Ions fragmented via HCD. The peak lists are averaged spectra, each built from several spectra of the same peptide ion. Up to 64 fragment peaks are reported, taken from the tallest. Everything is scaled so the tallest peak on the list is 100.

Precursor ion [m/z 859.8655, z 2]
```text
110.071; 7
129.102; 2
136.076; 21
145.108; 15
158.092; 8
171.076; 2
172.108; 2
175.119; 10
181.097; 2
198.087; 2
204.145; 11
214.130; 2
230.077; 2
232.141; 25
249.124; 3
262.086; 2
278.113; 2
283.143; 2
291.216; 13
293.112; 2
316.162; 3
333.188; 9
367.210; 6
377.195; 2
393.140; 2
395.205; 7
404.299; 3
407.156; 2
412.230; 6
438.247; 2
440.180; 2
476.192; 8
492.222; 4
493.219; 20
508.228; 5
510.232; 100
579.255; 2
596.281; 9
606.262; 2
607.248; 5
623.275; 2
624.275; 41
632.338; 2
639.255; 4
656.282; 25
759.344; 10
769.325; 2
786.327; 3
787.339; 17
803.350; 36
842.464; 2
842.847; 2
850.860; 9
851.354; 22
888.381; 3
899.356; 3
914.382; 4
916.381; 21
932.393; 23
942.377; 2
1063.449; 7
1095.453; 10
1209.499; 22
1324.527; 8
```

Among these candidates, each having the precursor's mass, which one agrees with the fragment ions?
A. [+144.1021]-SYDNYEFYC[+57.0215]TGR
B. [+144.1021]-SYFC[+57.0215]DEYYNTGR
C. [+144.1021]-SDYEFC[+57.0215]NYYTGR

A: [+144.1021]-SYDNYEFYC[+57.0215]TGR. How many b and y ions match? 16 for A, 5 for B and 7 for C.

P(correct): 0.99
Labelled peaks:
ion	m/z
immonium Y	136.076
tag ion	145.108
y1-NH3	158.092
y1	175.119
a1	204.145
y2-H2O	214.130
int. DN	230.077
b1	232.141
int. C[+57.0215]T	262.086
int. NY	278.113
int. YE	293.112
y3-NH3	316.162
y3	333.188
a2	367.210
b2-H2O	377.195
int. YDN	393.140
b2	395.205
int. NYE	407.156
int. YEF	440.180
y4-NH3	476.192
b3-H2O	492.222
y4	493.219
b3	510.232
a4	596.281
b4-H2O	606.262
b4-NH3	607.248
b4	624.275
y5-NH3	639.255
y5	656.282
a5	759.344
b5-H2O	769.325
y6-NH3	786.327
b5	787.339
y6	803.350
p-H2O++	850.860
p-NH3++	851.354
a6	888.381
b6-NH3	899.356
y7-H2O	914.382
b6	916.381
y7	932.393
b7	1063.449
y8	1095.453
y9	1209.499
y10	1324.527